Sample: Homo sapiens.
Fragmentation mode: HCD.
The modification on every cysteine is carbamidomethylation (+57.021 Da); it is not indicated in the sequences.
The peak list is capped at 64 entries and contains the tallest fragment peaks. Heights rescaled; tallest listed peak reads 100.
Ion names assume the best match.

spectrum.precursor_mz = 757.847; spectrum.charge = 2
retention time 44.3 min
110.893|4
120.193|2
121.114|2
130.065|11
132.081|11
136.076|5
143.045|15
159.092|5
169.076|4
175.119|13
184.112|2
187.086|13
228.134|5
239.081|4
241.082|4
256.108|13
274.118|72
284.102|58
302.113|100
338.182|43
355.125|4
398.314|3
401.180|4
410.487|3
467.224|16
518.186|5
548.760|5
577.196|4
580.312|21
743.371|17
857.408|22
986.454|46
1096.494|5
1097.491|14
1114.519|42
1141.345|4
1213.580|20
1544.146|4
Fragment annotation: 175.12 = y1 +R, 338.18 = y2 +Y, 467.22 = y3 +E, 580.31 = y4 +L, 743.37 = y5 +Y, 857.41 = y6 +N, 986.45 = y7 +E, 1114.52 = y8 +Q, 1213.58 = y9 +V, 302.11 = b2 +DW, 401.18 = b3 +V, 1096.49 = y8-H2O, 1097.49 = y8-NH3, 548.76 = y8-H2O++, 284.10 = b2-H2O, 274.12 = a2, 228.13 = internal-VQ, 136.08 = imm Y, 159.09 = imm W
Peptide call: DWVQENYLEYR, 99%
Formula: C69H95N17O22; Share of listed intensity explained: 82%; Backbone bonds with an ion: 9 of 10; Precursor neutral mass: 1513.679 Da